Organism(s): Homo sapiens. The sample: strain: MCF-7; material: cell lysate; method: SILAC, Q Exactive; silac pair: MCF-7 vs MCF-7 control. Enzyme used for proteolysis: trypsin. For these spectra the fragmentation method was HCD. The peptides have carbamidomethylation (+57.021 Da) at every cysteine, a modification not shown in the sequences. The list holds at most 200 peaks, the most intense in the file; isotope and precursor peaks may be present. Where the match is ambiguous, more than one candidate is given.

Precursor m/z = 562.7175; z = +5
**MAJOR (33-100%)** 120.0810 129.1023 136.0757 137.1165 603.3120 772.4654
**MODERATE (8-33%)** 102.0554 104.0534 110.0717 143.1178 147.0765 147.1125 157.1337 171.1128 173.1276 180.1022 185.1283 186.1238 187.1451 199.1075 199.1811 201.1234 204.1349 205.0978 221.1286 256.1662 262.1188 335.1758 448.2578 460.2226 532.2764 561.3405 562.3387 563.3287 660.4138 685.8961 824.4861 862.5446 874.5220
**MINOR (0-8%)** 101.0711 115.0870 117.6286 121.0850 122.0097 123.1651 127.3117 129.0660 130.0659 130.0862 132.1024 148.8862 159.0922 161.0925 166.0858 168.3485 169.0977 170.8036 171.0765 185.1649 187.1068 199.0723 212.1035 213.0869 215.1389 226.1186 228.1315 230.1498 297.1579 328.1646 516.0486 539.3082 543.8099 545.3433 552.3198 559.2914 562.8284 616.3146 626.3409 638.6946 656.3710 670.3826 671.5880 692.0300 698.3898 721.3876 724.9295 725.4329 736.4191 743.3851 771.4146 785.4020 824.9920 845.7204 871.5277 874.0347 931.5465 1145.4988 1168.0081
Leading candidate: TKSTGGAPTFNVTVTKTDKTLVLLMGK picked at isotope +1
Conf.: 85%
Modifications: none
Explained intensity: 38%
Bond coverage: 11 of 26
From protein: Profilin-1 (PFN1, P07737)
Location: 90-116
Protein's organism: Homo sapiens
Neutral mass: 2808.551 Da (M+1 peak)
Fragment annotation: y1 at 147.1125, y2 at 204.1349, y3 at 335.1758, y4 at 448.2578, y6 at 660.4138, y15(2+) at 824.4861, y16(2+) at 874.0347, b2 at 230.1498, b3(2+) at 159.0922, b6 at 532.2764, b7 at 603.3120, y1-18 at 129.1023, y1-17 at 130.0862, y2-18 at 186.1238, y2-17 at 187.1068, int. GAP at 226.1186, int. PTFN at 460.2226, int. PTFNV at 559.2914, imm(M) at 104.0534, imm(F) at 120.0810, imm(F) 13C at 121.0850, y15(2+) 13C at 824.9920